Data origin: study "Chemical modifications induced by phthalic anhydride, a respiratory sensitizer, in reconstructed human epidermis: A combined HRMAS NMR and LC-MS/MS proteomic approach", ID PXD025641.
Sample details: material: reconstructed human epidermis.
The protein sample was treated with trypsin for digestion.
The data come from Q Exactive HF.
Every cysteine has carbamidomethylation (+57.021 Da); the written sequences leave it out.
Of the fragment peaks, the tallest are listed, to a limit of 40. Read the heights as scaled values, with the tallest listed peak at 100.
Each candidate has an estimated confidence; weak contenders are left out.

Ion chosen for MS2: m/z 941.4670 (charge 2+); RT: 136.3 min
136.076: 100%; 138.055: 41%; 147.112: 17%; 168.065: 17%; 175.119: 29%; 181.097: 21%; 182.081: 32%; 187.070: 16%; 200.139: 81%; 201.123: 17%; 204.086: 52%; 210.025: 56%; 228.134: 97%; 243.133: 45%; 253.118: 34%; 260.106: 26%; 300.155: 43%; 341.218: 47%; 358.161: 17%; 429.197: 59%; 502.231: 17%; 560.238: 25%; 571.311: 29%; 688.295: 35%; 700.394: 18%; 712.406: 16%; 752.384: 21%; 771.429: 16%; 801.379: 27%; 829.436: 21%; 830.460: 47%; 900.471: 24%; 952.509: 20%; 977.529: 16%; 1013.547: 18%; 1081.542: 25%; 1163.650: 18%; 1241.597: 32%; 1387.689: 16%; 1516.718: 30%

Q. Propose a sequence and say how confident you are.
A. ADLEMQIESLKEELAY - fairly high

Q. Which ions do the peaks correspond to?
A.
y1	182.081
y2	253.118
y6	752.384
y9	1081.542
b2	187.070
b3	300.155
b4	429.197
b5	560.238
b6	688.295
b7	801.379
b13	1516.718
b11-NH3	1241.597
internal-DLE	358.161
internal-LEMQ	502.231
imm. Y	136.076